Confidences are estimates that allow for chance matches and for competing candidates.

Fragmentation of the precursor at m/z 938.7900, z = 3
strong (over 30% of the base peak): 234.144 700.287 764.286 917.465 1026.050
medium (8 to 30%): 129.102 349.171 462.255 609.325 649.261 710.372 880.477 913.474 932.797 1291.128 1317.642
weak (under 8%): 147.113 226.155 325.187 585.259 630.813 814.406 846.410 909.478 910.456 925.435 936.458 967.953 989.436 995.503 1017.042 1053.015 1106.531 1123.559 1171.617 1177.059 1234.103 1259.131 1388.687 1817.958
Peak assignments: 147.113: y1 +K, 234.144: y2 +S, 349.171: y3 +D, 462.255: y4 +I, 609.325: y5 +F, 710.372: y6 +T, 880.477: y8 +GI, 995.503: y9 +D, 1123.559: y10 +Q, 630.813: y11++ +H, 1317.642: y12 +G, 1388.687: y13 +A, 913.474: y18++, 1026.050: y20++ +PK, 649.261: b5, 764.286: b6 +D, 989.436: b8 +PK, 846.410: b16++, 967.953: b18++ +QD, 1053.015: b20++ +GI, 1177.059: b22++ +TF, 1291.128: b24++ +ID, 129.102: y1-H2O, 1106.531: y10-NH3, 1017.042: y20-H2O++, 585.259: b5-CH4SO, 700.287: b6-CH4SO, 925.435: b8-CH4SO, 917.465: parent-CH4SO+++, 932.797: parent-H2O+++, 226.155: internal-PK, 325.187: internal-PVGA
Candidate: TM(+15.99)REDDPKPVGALAGHQDGITFIDSK 90%
Modified residues: oxidation on M2
Chemical formula: C120H192N34O42S
Calculated mass: 2813.3654 Da
Precursor error: -6.1 ppm
Intensity explained: 92%
Bond coverage: 15 of 25

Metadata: Sample species: Homo sapiens. Cleaved with trypsin. How were the ions fragmented? By HCD.